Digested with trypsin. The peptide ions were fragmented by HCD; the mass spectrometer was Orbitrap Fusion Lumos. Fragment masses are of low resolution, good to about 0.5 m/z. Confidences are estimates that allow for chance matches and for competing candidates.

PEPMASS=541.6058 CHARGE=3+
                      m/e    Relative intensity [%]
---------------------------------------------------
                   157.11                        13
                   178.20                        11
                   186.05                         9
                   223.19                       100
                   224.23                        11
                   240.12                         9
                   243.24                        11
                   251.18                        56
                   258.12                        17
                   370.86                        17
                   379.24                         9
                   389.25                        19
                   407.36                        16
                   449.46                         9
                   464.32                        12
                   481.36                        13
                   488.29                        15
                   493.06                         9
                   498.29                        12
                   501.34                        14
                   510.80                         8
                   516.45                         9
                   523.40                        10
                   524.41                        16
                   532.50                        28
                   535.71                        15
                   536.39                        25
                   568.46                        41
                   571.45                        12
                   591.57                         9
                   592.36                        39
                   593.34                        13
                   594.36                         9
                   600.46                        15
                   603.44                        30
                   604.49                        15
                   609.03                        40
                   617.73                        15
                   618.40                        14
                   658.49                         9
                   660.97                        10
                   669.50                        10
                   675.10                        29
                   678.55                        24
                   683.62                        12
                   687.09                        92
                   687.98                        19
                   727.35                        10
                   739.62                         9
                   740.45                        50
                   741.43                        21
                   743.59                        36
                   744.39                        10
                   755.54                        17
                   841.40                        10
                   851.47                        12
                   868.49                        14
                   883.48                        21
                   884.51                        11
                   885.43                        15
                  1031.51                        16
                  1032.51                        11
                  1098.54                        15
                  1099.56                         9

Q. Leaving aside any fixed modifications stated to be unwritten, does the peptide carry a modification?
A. No modifications to list.

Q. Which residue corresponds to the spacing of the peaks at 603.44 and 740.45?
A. That is a gap of 137.01, so it matches histidine (H) (residue mass 137.06).

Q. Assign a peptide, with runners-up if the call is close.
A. HIGVGQYQHDVNQK
Reliability: near certain

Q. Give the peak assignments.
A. a(2) at 223.19 | b(2) at 251.18 | y(6)++ at 370.86 | a(4) or b(10)+++ at 379.24 | y(3) at 389.25 | b(4) at 407.36 | b(5) at 464.32 | y(4) at 488.29 | b(9)++ at 510.80 | y(8)++ at 516.45 | p-H2O+++ at 535.71 | b(10)++ at 568.46 | b(6) at 592.36 | b(6) 13C at 593.34 | y(5) at 603.44 | y(5) 13C at 604.49 | y(10)++ at 609.03 | y(11)++ at 658.49 | b(12)++ at 675.10 | y(12)++ at 687.09 | y(6) at 740.45 | y(6) 13C at 741.43 | y(13)++ at 743.59 | b(7) at 755.54 | y(7)-NH3 at 851.47 | y(7) at 868.49 | b(8) at 883.48 | b(8) 13C at 884.51 | y(8) at 1031.51 | y(8) 13C at 1032.51